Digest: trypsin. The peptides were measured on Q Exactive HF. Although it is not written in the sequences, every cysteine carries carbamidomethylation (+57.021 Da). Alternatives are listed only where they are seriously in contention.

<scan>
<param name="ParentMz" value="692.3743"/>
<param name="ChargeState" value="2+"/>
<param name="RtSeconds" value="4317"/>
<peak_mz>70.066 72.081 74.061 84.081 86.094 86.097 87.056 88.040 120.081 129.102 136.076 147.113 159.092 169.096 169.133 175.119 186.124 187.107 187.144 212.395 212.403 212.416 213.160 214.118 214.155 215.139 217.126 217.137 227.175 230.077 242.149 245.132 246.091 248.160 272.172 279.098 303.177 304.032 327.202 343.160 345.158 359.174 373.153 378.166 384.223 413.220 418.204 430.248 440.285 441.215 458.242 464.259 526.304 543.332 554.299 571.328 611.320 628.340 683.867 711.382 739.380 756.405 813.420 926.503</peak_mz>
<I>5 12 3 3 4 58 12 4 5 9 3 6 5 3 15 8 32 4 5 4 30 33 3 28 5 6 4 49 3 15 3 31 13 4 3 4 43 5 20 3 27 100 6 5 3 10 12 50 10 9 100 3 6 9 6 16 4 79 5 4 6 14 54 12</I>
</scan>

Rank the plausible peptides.
IMNVIGQPIDQR - secure

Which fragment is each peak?
m/z 175.119: y1+ +R
m/z 303.177: y2+ +Q
m/z 418.204: y3+ +D
m/z 813.420: y7+
m/z 926.503: y8+ +I
m/z 245.132: b2+ +IM
m/z 359.174: b3+ +N
m/z 458.242: b4+ +V
m/z 571.328: b5+ +I
m/z 756.405: b7+ +GQ
m/z 441.215: b4-NH3+
m/z 554.299: b5-NH3+
m/z 611.320: b6-NH3+
m/z 739.380: b7-NH3+
m/z 217.137: a2+
m/z 430.248: a4+
m/z 543.332: a5+
m/z 186.124: NV-CO internal
m/z 213.160: VI internal
m/z 214.118: NV internal
m/z 246.091: MN internal
m/z 327.202: NVI internal
m/z 345.158: MNV internal
m/z 384.223: NVIG internal
m/z 70.066: immonium P
m/z 72.081: immonium V
m/z 86.097: immonium L/I
m/z 87.056: immonium N
m/z 88.040: immonium D

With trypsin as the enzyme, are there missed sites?
Count: 0.

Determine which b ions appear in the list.
b2, b3, b4, b5 and b7.

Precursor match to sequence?
The computed m/z is 692.3743; the error is therefore 0.0 ppm.